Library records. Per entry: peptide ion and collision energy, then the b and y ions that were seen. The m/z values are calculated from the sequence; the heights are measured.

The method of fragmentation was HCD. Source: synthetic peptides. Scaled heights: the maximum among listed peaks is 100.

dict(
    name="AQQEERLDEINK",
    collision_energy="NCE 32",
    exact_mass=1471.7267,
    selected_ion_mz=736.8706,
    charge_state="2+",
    productMz=[147.11, 200.10, 261.16, 328.16, 371.68, 374.24, 428.22, 444.25, 457.20, 485.73, 503.28, 508.77, 550.25, 573.29, 586.25, 606.80, 618.31, 637.32, 663.82, 701.35, 731.39, 742.35, 855.43, 887.49, 970.46, 1016.54, 1099.50, 1145.58, 1212.59, 1273.64, 1326.63],
    intensity=[39, 45, 100, 8, 1, 20, 1, 1, 4, 6, 20, 2, 15, 1, 1, 2, 5, 13, 2, 8, 4, 10, 6, 6, 50, 9, 99, 13, 51, 21, 28],
    ann=["y1", "b2", "y2", "b3", "b6++", "y3", "b7++", "y7++", "b4", "b8++", "y4", "y8++", "b9++", "y9++", "b5", "b10++", "y5", "y10++", "b11++", "y11++", "y6", "b6", "b7", "y7", "b8", "y8", "b9", "y9", "b10", "y10", "b11"]
)

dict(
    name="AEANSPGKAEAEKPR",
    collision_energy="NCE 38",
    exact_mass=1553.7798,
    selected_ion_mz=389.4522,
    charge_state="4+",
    productMz=[175.12, 201.09, 272.17, 361.54, 400.27, 400.72, 464.76, 493.27, 529.31, 541.80, 585.32, 600.35, 729.39, 800.43, 985.54],
    intensity=[32, 37, 69, 29, 49, 16, 23, 41, 36, 72, 15, 76, 35, 100, 38],
    ann=["y1", "b2", "y2", "y10+++", "y3", "y7++", "y8++", "y9++", "y4", "y10++", "y11++", "y5", "y6", "y7", "y9"]
)

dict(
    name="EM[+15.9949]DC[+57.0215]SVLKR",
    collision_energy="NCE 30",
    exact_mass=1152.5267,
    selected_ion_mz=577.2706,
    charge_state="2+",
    productMz=[175.12, 277.09, 303.21, 381.72, 416.30, 439.23, 512.75, 515.37, 602.40, 762.43, 877.46],
    intensity=[85, 9, 40, 50, 53, 30, 30, 20, 57, 48, 100],
    ann=["y1", "b2", "y2", "y6++", "y3", "y7++", "y8++", "y4", "y5", "y6", "y7"]
)

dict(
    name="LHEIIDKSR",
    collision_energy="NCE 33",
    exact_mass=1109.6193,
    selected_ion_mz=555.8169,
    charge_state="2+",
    productMz=[175.12, 251.15, 262.15, 380.19, 390.25, 430.75, 493.28, 499.27, 505.27, 606.36, 618.36, 721.39, 731.44, 860.48, 997.54],
    intensity=[7, 76, 2, 37, 24, 2, 9, 86, 10, 2, 23, 4, 38, 100, 3],
    ann=["y1", "b2", "y2", "b3", "y3", "y7++", "b4", "y8++", "y4", "b5", "y5", "b6", "y6", "y7", "y8"]
)

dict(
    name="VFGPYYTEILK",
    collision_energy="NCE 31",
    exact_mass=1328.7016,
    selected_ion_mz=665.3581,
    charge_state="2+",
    productMz=[147.11, 247.14, 260.20, 304.17, 373.28, 513.78, 542.29, 603.37, 615.82, 766.43, 929.50, 1026.55, 1083.57, 1230.64],
    intensity=[24, 48, 10, 19, 9, 83, 29, 26, 11, 40, 34, 28, 100, 19],
    ann=["y1", "b2", "y2", "b3", "y3", "y8++", "y9++", "y5", "y10++", "y6", "y7", "y8", "y9", "y10"]
)

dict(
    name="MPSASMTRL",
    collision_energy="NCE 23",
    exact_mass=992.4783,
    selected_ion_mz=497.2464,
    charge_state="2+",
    productMz=[132.10, 229.10, 288.20, 316.13, 383.20, 387.17, 389.25, 431.73, 520.29, 607.32, 678.36, 765.39, 862.45],
    intensity=[10, 10, 1, 6, 3, 4, 2, 100, 5, 21, 13, 44, 45],
    ann=["y1", "b2", "y2", "b3", "y7++", "b4", "y3", "y8++", "y4", "y5", "y6", "y7", "y8"]
)

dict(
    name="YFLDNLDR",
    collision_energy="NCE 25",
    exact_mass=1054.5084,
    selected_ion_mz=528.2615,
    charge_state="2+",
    productMz=[175.12, 290.15, 311.14, 373.20, 403.23, 424.22, 446.73, 517.27, 539.25, 632.30, 653.29, 745.38, 766.38, 881.40, 892.45],
    intensity=[3, 3, 41, 4, 2, 3, 5, 11, 2, 33, 1, 100, 1, 1, 15],
    ann=["y1", "y2", "b2", "y6++", "y3", "b3", "y7++", "y4", "b4", "y5", "b5", "y6", "b6", "b7", "y7"]
)

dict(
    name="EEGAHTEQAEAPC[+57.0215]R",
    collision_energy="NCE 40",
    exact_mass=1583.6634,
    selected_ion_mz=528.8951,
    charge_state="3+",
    productMz=[175.12, 216.60, 259.09, 335.15, 432.20, 503.24, 625.26, 632.28, 703.32, 831.38, 960.42, 1061.47],
    intensity=[39, 33, 6, 15, 100, 76, 6, 49, 32, 8, 7, 9],
    ann=["y1", "y3++", "b2", "y2", "y3", "y4", "b6", "y5", "y6", "y7", "y8", "y9"]
)

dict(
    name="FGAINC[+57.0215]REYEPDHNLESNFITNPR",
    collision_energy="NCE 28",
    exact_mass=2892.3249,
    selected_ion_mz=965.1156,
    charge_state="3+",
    productMz=[175.12, 205.10, 272.17, 276.13, 386.21, 487.26, 600.35, 721.36, 726.81, 747.41, 795.34, 819.39, 827.40, 852.37, 861.46, 908.91, 948.49, 973.43, 1016.94, 1073.97, 1077.53, 1111.50, 1147.50, 1190.62, 1240.54, 1253.06, 1254.57, 1304.66, 1311.59, 1452.62],
    intensity=[4, 8, 25, 18, 8, 21, 19, 56, 6, 17, 49, 11, 64, 100, 20, 66, 71, 54, 8, 8, 75, 10, 14, 44, 73, 11, 8, 46, 12, 36],
    ann=["y1", "b2", "y2", "b3", "y3", "y4", "y5", "y12++", "b12++", "y6", "b13++", "b7", "y14++", "b14++", "y7", "b15++", "y8", "b16++", "b17++", "b18++", "y9", "b9", "b19++", "y10", "b10", "y20++", "b21++", "y11", "b22++", "b12"]
)

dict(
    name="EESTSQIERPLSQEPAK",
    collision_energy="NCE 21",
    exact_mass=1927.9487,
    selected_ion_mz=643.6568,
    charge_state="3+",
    productMz=[147.11, 259.09, 315.20, 330.17, 346.12, 435.24, 444.25, 447.17, 513.29, 530.75, 534.20, 572.30, 577.81, 634.35, 659.34, 698.38, 741.90, 772.42, 792.42, 835.94, 869.47, 900.46],
    intensity=[2, 22, 4, 1, 3, 11, 1, 1, 35, 3, 1, 2, 65, 100, 9, 55, 100, 5, 25, 79, 20, 2],
    ann=["y1", "b2", "y3", "y6++", "b3", "y8++", "y4", "b4", "y9++", "b9++", "b5", "y5", "y10++", "y11++", "y6", "y12++", "y13++", "y7", "y14++", "y15++", "y8", "y16++"]
)

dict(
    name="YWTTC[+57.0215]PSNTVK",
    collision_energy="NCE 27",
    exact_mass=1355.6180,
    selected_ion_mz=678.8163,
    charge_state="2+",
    productMz=[147.11, 246.18, 347.23, 350.15, 403.20, 451.20, 453.72, 461.27, 504.24, 548.30, 552.25, 597.28, 645.36, 712.28, 805.39, 906.43, 1007.48, 1193.56],
    intensity=[3, 1, 2, 40, 3, 6, 2, 1, 2, 1, 1, 6, 36, 2, 20, 32, 100, 3],
    ann=["y1", "y2", "y3", "b2", "y7++", "b3", "y8++", "y4", "y9++", "y5", "b4", "y10++", "y6", "b5", "y7", "y8", "y9", "y10"]
)